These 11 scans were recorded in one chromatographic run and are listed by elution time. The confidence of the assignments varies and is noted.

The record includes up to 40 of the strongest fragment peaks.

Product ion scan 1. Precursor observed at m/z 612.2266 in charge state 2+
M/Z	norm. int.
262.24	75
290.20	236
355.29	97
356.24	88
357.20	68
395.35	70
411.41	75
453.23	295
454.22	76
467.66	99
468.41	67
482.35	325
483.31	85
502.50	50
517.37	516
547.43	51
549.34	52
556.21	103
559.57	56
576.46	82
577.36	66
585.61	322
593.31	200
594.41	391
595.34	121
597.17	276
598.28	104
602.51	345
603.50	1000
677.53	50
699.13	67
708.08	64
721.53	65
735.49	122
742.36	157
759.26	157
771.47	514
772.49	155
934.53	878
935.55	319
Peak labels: 395.35 (y3+ +GYR); 482.35 (y4+ +S); 771.47 (y6+ +C(pam)D); 934.53 (y7+ +Y); 467.66 (y7++); 290.20 (b2+ +C(cam)E); 453.23 (b3+ +Y); 742.36 (b5+ +C(pam)D); 262.24 (a2+); 603.50 (p-H2O++); 454.22 (b3+ iso1); 483.31 (y4+ iso1); 772.49 (y6+ iso1); 935.55 (y7+ iso1)
Likeliest peptide: C(cam)EYC(pam)DSGYR, probability 75%
Precursor neutral mass: 1222.439 Da

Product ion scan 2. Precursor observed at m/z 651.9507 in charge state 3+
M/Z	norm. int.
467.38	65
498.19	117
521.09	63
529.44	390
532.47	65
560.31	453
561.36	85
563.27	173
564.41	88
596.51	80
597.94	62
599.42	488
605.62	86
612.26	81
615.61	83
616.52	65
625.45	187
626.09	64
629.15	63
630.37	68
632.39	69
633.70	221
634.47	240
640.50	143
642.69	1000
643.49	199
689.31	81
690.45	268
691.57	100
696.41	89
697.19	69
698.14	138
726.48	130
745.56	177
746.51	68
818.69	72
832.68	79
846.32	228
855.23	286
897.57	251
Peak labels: 560.31 (y4+); 745.56 (y6+ +GQ); 529.44 (y9++ +PSQ); 696.41 (y12++ +YGN); 855.23 (y15++ +PGY); 563.27 (b5+); 726.48 (b6+ +Y); 897.57 (b8+ +GN); 498.19 (b9++ +P); 605.62 (b11++ +SQ); 698.14 (b13++ +GQ); 532.47 (b10-H2O++); 596.51 (b11-H2O++); 561.36 (y4+ iso1)
Likeliest peptide: C(pam)APGYYGNPSQGQPC(cam)QR, probability 35%
Precursor neutral mass: 1952.830 Da

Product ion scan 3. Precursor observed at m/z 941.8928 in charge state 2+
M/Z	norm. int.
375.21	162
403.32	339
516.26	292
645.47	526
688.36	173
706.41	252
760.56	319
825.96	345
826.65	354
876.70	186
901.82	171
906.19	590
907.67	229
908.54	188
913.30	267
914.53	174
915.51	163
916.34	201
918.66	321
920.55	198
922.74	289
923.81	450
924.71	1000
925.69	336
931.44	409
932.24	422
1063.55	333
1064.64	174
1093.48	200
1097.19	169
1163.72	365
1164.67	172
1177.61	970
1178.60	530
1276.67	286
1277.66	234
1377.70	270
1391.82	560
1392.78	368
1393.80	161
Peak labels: 403.32 (y3+ +NNR); 516.26 (y4+ +L); 645.47 (y5+ +E); 760.56 (y6+ +D); 920.55 (y7+ +C(cam)); 1063.55 (y8+ +E(me)); 1177.61 (y9+ +N); 1276.67 (y10+ +V); 1391.82 (y11+ +D); 825.96 (y13++ +C(cam)V); 876.70 (y14++ +T); 706.41 (b6+); 375.21 (b3-H2O+); 688.36 (b6-H2O+); 1064.64 (y8+ iso1); 1178.60 (y9+ iso1); 1277.66 (y10+ iso1); 1392.78 (y11+ iso1)
Likeliest peptide: MTC(cam)VDVNE(me)C(cam)DELNNR, probability 85%
Formula: C72H119N23O30S3
From protein: Latent-transforming growth factor beta-binding protein 1 (LTBP1, Q14766)
Residues: 1658-1672
Precursor neutral mass: 1881.771 Da

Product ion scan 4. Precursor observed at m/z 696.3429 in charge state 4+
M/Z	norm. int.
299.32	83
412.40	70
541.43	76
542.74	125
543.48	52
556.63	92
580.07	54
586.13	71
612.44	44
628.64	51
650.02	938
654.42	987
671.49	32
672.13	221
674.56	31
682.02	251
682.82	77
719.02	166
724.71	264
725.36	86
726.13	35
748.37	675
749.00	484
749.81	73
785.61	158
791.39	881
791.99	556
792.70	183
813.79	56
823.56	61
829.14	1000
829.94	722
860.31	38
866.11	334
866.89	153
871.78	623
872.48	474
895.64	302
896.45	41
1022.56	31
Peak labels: 556.63 (y10++); 813.79 (y14++); 542.74 (y14+++); 628.64 (y16+++ +QE); 682.02 (y17+++ +C(cam)); 724.71 (y18+++ +Q); 748.37 (y19+++ +A); 791.39 (y20+++ +E); 829.14 (y21+++ +L); 871.78 (y22+++ +Q); 299.32 (b3+ +VAQ); 412.40 (b4+ +L); 541.43 (b5+ +E); 612.44 (b6+ +A)
Likeliest peptide: VAQLEAQC(cam)QEPC(pam)KDTVQIHDITGK, probability 30%
Precursor neutral mass: 2781.342 Da

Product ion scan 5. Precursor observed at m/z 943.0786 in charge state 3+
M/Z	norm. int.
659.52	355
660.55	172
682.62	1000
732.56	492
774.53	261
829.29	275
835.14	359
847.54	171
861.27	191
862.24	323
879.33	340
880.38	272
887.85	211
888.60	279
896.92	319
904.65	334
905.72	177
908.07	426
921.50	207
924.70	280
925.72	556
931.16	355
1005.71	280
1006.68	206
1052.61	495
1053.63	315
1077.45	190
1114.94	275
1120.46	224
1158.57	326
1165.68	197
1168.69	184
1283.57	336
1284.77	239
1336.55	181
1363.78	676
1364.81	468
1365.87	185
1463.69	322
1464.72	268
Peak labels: 774.53 (y6+); 1052.61 (y8+ +DY); 1165.68 (y9+ +L); 1363.78 (y11+ +PT); 682.62 (y11++); 1336.55 (b11+); 888.60 (b15++); 1053.63 (y8+ iso1); 1364.81 (y11+ iso1)
Likeliest peptide: EHQ(deam)PEPEEETEQPTLDYNDQIER, probability 40%; alternatively EHQPEPEEETEQPTLDYNDQIER selected as M+1, probability 25%; alternatively EHQPEPEEETEQ(deam)PTLDYNDQIER, probability 10%
Precursor neutral mass: 2826.214 Da

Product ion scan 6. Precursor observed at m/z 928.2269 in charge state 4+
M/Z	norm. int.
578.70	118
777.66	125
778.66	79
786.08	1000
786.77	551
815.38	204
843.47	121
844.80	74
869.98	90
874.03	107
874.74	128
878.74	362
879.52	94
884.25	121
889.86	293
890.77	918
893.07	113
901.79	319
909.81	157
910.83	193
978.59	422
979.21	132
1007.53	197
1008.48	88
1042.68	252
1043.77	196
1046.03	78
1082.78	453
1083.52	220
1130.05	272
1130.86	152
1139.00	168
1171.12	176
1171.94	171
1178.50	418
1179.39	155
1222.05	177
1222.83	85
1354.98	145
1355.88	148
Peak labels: 1046.03 (y20++); 1130.05 (y22++ +PA); 1178.50 (y23++ +P); 786.08 (y23+++); 1222.05 (y24++ +S); 978.59 (y29+++); 1007.53 (y30+++ +S); 1042.68 (b11+); 889.86 (b19++ or y26+++); 1043.77 (b11+ iso1)
Likeliest peptide: AQPPAPQSPPAPQSPPAGTLSGLSQTHPSQQHVGLSR selected as M+1, probability 25%; alternatively AQPPAPQSPPAPQSPPAGTLSGLSQTHPSQ(deam)QHVGLSR, probability 15%; alternatively AQPPAPQSPPAPQSPPAGTLSGLSQ(deam)THPSQQHVGLSR, probability 15%; alternatively AQPPAPQSPPAPQSPPAGTLSGLSQTHPSQQ(deam)HVGLSR, probability 15%
Precursor neutral mass: 3708.878 Da (M+1 peak)

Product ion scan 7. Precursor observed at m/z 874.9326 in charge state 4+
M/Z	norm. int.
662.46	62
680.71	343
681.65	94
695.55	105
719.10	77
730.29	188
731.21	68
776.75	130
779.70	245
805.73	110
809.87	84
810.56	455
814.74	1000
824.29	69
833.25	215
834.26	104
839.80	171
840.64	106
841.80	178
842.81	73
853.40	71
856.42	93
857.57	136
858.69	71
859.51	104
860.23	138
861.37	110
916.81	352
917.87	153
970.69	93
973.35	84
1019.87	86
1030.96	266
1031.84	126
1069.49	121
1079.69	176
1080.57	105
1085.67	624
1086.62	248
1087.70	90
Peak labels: 916.81 (y16++); 1030.96 (y18++ +DL); 1085.67 (y30+++); 662.46 (b13++); 719.10 (b14++ +L); 833.25 (b16++ +DL); 970.69 (b18++ +N(deam)C(cam)); 1069.49 (b20++ +VV)
Likeliest peptide: IEPSSSHVAEGQTLDLN(deam)C(cam)VVPGQAHAQVTWHK, probability 45%; alternatively IEPSSSHVAEGQTLDLNC(cam)VVPGQAHAQVTWHK selected as M+1, probability 10%; alternatively IEPSSSHVAEGQTLDLNC(cam)VVPGQAHAQ(deam)VTWHK, probability 10%; alternatively IEPSSSHVAEGQTLDLNC(cam)VVPGQ(deam)AHAQVTWHK, probability 10%
Precursor neutral mass: 3495.701 Da

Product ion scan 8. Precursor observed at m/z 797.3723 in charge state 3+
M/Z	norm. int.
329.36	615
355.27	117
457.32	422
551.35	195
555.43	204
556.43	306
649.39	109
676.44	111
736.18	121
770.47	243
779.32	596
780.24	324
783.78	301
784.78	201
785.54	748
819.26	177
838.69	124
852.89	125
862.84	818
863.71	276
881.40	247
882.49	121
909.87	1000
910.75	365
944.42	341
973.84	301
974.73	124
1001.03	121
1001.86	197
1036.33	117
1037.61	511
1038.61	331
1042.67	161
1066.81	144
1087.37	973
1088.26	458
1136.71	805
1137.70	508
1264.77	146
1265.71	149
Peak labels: none
Likeliest peptide: no peptide assigned
Precursor neutral mass: 2389.095 Da

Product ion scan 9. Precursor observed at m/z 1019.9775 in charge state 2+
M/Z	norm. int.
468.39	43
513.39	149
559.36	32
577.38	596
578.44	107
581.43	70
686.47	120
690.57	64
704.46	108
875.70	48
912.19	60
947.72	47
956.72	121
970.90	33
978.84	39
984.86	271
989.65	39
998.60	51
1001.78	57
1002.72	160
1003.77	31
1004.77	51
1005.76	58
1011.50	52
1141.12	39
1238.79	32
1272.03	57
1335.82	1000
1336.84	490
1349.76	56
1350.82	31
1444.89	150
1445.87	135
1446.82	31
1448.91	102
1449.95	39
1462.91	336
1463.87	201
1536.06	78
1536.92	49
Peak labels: none
Likeliest peptide: none found
Precursor neutral mass: 2037.940 Da

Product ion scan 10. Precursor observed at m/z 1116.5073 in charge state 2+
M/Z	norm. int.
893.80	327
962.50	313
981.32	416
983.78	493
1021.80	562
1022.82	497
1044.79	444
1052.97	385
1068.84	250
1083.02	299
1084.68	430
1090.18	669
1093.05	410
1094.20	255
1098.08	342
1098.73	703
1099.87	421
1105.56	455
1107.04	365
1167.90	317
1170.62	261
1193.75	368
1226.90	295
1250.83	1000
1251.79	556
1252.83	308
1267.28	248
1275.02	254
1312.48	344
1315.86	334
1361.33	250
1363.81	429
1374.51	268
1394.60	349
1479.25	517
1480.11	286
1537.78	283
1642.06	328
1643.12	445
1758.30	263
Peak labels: 893.80 (y7+); 1021.80 (y8+ +Q); 1193.75 (y10+ +AT); 1250.83 (y11+ +G); 1363.81 (y12+ +I); 1642.06 (y14+ +YD); 1251.79 (y11+ iso1)
Likeliest peptide: TC(cam)N(deam)VDYDIGATQC(cam)NFILAR, probability 35%; alternatively TC(cam)NVDYDIGATQC(cam)NFILAR selected as M+1, probability 15%
Precursor neutral mass: 2231.000 Da

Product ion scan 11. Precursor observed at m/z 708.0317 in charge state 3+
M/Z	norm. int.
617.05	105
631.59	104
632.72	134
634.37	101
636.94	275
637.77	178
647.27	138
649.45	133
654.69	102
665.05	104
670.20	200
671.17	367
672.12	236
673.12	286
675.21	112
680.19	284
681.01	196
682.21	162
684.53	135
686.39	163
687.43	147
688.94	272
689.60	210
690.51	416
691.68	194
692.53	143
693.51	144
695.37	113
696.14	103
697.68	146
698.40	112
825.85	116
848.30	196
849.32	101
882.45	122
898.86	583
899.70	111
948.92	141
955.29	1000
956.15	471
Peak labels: 898.86 (y17++); 955.29 (y18++ +I); 690.51 (b13++); 882.45 (b17++)
Likeliest peptide: IVITGDGDIDHDQALAQ(deam)AIR, probability 15%; alternatively IVITGDGDIDHDQ(deam)ALAQAIR, probability 10%
The fragments leave the site open.
Precursor neutral mass: 2121.073 Da

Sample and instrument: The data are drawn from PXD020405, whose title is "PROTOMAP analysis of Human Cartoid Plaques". The sample originates from Homo sapiens. Recorded for this sample: material: carotid atherosclerotic plaque tissue; clinical group: carotid atherosclerosis; method: SDS-PAGE in-gel tryptic digest, label-free LC-MS/MS; fraction: gel band 2. Enzymatic digestion was performed using trypsin. Peptide fragmentation: CID. Fragment tolerance: 0.5 m/z.